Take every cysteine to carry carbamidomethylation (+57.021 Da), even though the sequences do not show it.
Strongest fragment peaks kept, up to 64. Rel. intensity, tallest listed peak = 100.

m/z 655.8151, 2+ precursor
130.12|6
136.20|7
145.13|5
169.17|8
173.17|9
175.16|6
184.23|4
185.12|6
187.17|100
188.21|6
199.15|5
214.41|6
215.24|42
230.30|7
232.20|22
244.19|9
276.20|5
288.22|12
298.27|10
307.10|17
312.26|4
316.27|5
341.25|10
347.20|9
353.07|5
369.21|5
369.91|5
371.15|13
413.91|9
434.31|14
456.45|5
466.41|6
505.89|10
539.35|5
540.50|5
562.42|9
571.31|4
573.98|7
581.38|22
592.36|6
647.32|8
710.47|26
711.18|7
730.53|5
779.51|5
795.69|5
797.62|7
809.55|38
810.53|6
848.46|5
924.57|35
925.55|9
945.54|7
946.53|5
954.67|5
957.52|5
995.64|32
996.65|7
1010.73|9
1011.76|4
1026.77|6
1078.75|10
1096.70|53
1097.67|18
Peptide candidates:
* TLTADVEFSDGR, probability 0.99
Calculated mass: 1309.6150 Da
Protein's organism: Deinococcus radiodurans
Neutral mass: 1309.616 Da
Residues whose order the peaks leave open: T1-L2
Fragment ions: [(187.17, "a2"), (1096.70, "y10"), (215.24, "b2"), (809.55, "y7"), (924.57, "y8"), (995.64, "y9"), (710.47, "y6"), (581.38, "y5"), (232.20, "y2"), (1097.67, "y10 iso1"), (434.31, "y4"), (288.22, "a3"), (298.27, "b3-H2O"), (925.55, "y8 iso1"), (347.20, "y3"), (996.65, "y9 iso1"), (810.53, "y7 iso1"), (175.16, "y1"), (730.53, "b7"), (316.27, "b3")]

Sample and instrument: Proteins were proteolysed with trypsin. Fragmentation was done with HCD. Fragment masses are of low resolution, good to about 0.5 m/z.